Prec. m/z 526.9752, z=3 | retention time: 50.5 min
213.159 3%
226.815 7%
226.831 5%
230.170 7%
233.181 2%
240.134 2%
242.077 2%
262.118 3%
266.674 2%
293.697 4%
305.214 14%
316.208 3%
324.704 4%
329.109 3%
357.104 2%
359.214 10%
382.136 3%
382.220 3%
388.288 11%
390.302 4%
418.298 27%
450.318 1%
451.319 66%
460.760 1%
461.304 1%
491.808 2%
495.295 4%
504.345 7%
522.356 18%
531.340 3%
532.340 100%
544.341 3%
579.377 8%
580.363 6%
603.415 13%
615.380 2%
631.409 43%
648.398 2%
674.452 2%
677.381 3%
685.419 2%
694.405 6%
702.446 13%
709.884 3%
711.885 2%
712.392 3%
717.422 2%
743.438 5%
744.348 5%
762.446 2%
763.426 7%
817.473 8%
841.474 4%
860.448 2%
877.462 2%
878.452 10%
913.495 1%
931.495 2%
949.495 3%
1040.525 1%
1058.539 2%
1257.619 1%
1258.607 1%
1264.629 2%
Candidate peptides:
1) [TMTpro]-LNVADNS[Dehydrated]GAK[TMTpro], very likely
Monoisotopic mass: 1577.9023 Da
Mass error: +1.0 ppm
Bonds covered: 9 of 9
Neutral mass: 1577.904 Da
Residues the ladder does not order: none
Ions assigned:
213.159 3% unknown
226.815 7% unknown
226.831 5% unknown
230.170 7% unknown
233.181 2% unknown
240.134 2% unknown
242.077 2% unknown
262.118 3% unknown
266.674 2% unknown
293.697 4% unknown
305.214 14% intact tag
316.208 3% unknown
324.704 4% y4++
329.109 3% unknown
357.104 2% unknown
359.214 10% unknown
382.136 3% unknown
382.220 3% unknown
388.288 11% unknown
390.302 4% a1
418.298 27% b1
450.318 1% unknown
451.319 66% y1
460.760 1% unknown
461.304 1% unknown
491.808 2% unknown
495.295 4% unknown
504.345 7% a2
522.356 18% y2
531.340 3% unknown
532.340 100% b2
544.341 3% unknown
579.377 8% y3
580.363 6% unknown
603.415 13% a3
615.380 2% unknown
631.409 43% b3
648.398 2% y4
674.452 2% a4
677.381 3% unknown
685.419 2% b4-NH3
694.405 6% unknown
702.446 13% b4
709.884 3% unknown
711.885 2% unknown
712.392 3% unknown
717.422 2% unknown
743.438 5% unknown
744.348 5% unknown
762.446 2% y5
763.426 7% unknown
817.473 8% b5
841.474 4% unknown
860.448 2% y6-NH3
877.462 2% y6
878.452 10% unknown
913.495 1% unknown
931.495 2% unknown
949.495 3% unknown
1040.525 1% b8-NH3
1058.539 2% unknown
1257.619 1% unknown
1258.607 1% unknown
1264.629 2% unknown

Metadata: The peptides result from digestion with trypsin. What were the spectra measured on? Orbitrap Fusion Lumos.